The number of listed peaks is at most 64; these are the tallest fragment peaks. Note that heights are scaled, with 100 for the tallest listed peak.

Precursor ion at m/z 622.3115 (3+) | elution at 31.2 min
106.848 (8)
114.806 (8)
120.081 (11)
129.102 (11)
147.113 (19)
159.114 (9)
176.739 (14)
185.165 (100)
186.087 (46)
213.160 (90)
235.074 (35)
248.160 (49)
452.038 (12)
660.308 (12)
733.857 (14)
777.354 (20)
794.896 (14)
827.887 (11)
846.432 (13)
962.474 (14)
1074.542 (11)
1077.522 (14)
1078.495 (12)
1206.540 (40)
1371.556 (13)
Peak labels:
| m/z | ion |
|---|---|
| 147.113 | y1 |
| 248.160 | y2 |
| 962.474 | y8 |
| 1077.522 | y9 |
| 1206.540 | y10 |
| 660.308 | y11(2+) |
| 777.354 | y13(2+) |
| 213.160 | b2 |
| 129.102 | y1-H2O |
| 185.165 | a2 |
| 235.074 | int(SM[Oxidation]) |
Proposed peptides:
1. VLVSM[Oxidation]IEDDNLEKDTK, confident, 99%
Calculated monoisotopic mass: 1863.9136 Da; Error: -0.5 ppm; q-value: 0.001; Precursor neutral mass: 1863.913 Da; Order not fixed by the main ion series: V1-L2, S4-M5, D9-D14

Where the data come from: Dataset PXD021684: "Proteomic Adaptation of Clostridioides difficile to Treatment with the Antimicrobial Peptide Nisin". The sample comes from Clostridioides difficile 630. Recorded for this sample: strain: 630Δerm; genotype: wild type; material: cells; medium: brain heart infusion; treatment: none (control, before nisin); time: 0 min; extract: membrane fraction; method: Q Exactive, top10 DDA. The digest was prepared with trypsin. MS2 fragmentation method: HCD.